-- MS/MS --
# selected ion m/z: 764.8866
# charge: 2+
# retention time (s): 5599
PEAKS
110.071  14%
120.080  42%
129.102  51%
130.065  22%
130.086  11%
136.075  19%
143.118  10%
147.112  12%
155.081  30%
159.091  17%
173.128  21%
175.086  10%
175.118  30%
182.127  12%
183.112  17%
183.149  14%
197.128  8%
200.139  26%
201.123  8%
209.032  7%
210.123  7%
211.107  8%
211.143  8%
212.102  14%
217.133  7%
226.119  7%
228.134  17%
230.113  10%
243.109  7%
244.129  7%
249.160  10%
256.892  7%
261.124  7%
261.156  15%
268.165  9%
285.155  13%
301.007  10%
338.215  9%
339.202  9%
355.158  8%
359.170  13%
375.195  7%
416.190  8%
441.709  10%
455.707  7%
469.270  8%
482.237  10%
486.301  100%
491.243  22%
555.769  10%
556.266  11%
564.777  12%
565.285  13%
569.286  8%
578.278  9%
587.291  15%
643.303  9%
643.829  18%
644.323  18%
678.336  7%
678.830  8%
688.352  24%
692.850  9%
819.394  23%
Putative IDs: no reliable match
Observed mass: 1527.759 Da

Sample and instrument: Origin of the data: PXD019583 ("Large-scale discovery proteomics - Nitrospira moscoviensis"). Sample: Nitrospira moscoviensis. Sample details: run type: fraction series; strain: M-1; genome: NZ_CP011801.1; material: cells; medium: NOB mineral salts medium with nitrite; setting: membrane bioreactor, steady state; extract: soluble protein fraction, high pH reversed-phase fractionated; fraction: high pH fraction 7. The digesting enzyme was trypsin. Instrument used: Q Exactive.